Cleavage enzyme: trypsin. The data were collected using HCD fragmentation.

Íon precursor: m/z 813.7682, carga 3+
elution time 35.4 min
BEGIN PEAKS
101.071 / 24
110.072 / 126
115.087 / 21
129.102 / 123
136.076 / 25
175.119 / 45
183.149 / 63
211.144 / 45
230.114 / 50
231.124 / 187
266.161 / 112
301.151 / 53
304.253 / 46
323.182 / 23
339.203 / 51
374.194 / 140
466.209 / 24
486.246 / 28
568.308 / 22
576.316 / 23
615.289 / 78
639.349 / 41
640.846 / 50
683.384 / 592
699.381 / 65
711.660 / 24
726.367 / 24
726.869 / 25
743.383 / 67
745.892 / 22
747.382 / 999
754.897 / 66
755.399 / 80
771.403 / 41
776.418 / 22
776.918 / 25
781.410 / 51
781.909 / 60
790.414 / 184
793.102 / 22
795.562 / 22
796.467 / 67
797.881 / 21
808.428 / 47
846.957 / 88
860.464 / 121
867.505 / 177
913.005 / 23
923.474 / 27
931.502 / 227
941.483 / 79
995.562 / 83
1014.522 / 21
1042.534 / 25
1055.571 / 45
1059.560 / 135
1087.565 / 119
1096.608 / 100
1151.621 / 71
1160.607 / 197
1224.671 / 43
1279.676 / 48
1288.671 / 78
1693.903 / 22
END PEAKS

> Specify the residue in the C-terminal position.
Arginine (R).

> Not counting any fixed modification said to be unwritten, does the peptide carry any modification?
Yes - oxidation on M19.

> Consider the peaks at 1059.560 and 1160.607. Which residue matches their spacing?
The spacing of 101.047 matches threonine (T), whose residue mass is 101.048.

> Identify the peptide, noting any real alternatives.
KHGYEKPTPIQTQAIPAIM(+15.99)SGR 99%

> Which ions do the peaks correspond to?
101.071 -> Q immonium; 110.072 -> H immonium; 136.076 -> Y immonium; 175.119 -> y1; 183.149 -> int(PI-CO); 211.144 -> int(PI); 230.114 -> int(QT); 266.161 -> b2; 301.151 -> int(TQA); 323.182 -> b3; 339.203 -> int(PIQ); 374.194 -> y7++; 466.209 -> y4; 486.246 -> b4; 568.308 -> int(PIQTQ); 576.316 -> b10++; 615.289 -> b5; 639.349 -> int(PIQTQA); 683.384 -> y7-CH4SO; 743.383 -> b6; 745.892 -> b13-H2O++; 747.382 -> y7; 754.897 -> b13++; 755.399 -> b13++ 13C; 781.410 -> b14-H2O++; 781.909 -> b14-H2O++ 13C; 790.414 -> b14++; 796.467 -> y8-CH4SO; 846.957 -> b15++; 860.464 -> y8; 867.505 -> y9-CH4SO; 913.005 -> y17++; 923.474 -> b8-H2O; 931.502 -> y9; 941.483 -> b8; 995.562 -> y10-CH4SO; 1042.534 -> y10-NH3; 1055.571 -> y20-CH4SO++; 1059.560 -> y10; 1087.565 -> y20++; 1096.608 -> y11-CH4SO; 1151.621 -> b10; 1160.607 -> y11; 1224.671 -> y12-CH4SO; 1279.676 -> b11; 1288.671 -> y12

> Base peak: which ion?
The ion y7 gives the peak at m/z 747.382; it corresponds to the last 7 residues (PAIMSGR), charge 1+.